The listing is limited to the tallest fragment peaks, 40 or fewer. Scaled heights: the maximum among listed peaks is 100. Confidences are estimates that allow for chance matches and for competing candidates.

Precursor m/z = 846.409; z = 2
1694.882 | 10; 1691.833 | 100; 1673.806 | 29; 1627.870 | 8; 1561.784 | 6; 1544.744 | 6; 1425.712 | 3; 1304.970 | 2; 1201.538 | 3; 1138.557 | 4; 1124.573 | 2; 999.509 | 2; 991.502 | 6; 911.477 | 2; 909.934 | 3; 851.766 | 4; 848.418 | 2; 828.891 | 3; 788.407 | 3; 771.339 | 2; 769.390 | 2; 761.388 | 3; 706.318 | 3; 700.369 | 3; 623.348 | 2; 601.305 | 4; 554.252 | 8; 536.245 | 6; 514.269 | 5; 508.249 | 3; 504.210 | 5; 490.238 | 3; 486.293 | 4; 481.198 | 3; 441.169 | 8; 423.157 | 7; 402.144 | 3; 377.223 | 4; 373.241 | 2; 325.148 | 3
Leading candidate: EHSSIFGFSVSHTTR [0.99]
Monoisotopic mass: 1690.8063 Da | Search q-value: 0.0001 | Organism: Mus musculus | Cleavage: one end was not made by the enzyme
Fragment ions: 423.157 b4-H2O | 441.169 b4 | 514.269 y4 | 536.245 b5-H2O | 554.252 b5 | 601.305 y5 | 700.369 y6 | 769.390 y7-H2O | 991.502 y9 | 1138.557 y10 | 1425.712 y13 | 1544.744 y14-H2O

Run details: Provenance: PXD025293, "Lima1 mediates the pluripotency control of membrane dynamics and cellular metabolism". Organism(s): Mus musculus. Sample details: treatment: proximity-dependent biotinylation of Lima1 interactors; extract: anti-biotin antibody enrichment of biotinylated peptides. Digest: trypsin. Data were collected on timsTOF Pro. Processing: isotope clusters collapsed and converted to charge 1; other peaks left as measured.